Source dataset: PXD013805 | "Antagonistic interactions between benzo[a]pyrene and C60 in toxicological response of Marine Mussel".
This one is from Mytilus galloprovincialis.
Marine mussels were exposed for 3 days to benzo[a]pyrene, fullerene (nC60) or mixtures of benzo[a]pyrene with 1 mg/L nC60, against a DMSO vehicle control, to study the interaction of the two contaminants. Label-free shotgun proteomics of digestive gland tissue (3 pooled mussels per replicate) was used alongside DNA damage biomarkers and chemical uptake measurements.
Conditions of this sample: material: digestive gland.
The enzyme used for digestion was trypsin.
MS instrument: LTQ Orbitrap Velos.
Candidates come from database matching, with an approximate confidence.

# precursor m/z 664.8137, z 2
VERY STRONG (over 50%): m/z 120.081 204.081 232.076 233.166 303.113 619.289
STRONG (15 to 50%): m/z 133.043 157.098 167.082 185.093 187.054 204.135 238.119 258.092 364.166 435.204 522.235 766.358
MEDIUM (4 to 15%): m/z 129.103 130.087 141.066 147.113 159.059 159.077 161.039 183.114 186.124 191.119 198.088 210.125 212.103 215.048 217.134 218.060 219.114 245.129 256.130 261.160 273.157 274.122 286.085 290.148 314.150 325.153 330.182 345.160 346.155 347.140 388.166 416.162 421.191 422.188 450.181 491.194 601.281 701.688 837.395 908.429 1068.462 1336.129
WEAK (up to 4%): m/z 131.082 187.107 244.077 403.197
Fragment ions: 147.113 [y1] | 204.135 [y2] | 364.166 [y3] | 435.204 [y4] | 522.235 [y5] | 619.289 [y6] | 766.358 [y7] | 837.395 [y8] | 908.429 [y9] | 1068.462 [y10] | 261.160 [b2] | 421.191 [b3] | 129.103 [y1-H2O] | 130.087 [y1-NH3] | 186.124 [y2-H2O] | 187.107 [y2-NH3] | 346.155 [y3-H2O] | 347.140 [y3-NH3] | 601.281 [y6-H2O] | 233.166 [a2] | 131.082 [int SA-CO] | 141.066 [int SA-H2O] | 157.098 [int PS-CO] | 159.077 [int SA] | 167.082 [int PS-H2O] | 185.093 [int PS] | 191.119 [int AF-CO] | 204.081 [int C[Carbamidomethyl]A-CO] | 217.134 [int FP-CO] | 218.060 [int C[Carbamidomethyl]G] | 219.114 [int AF] | 232.076 [int C[Carbamidomethyl]A] | 238.119 [int PSA-H2O] | 245.129 [int FP] | 256.130 [int PSA] | 274.122 [int IC[Carbamidomethyl]] | 290.148 [int AAF] | 303.113 [int C[Carbamidomethyl]AA] | 345.160 [int IC[Carbamidomethyl]A] | 403.197 [int AFPS] | 416.162 [int PSAC[Carbamidomethyl]] | 450.181 [int C[Carbamidomethyl]AAF] | 120.081 [immonium F] | 133.043 [immonium C(cam)]
Proposed peptide: FIC[Carbamidomethyl]AAFPSAC[Carbamidomethyl]GK
Chance of being right: 0.99
Mods: carbamidomethylation on C3 and carbamidomethylation on C10
Chemical formula: C59H89N15O16S2
Calculated mass: 1327.6053 Da
Precursor error: +5.7 ppm
Share of listed intensity explained: 86%
Protein: phosphoenolpyruvate carboxykinase (GTP) (MGAL_10B018446, A0A8B6CG53)
Location: 302-313
Observed mass: 1327.613 Da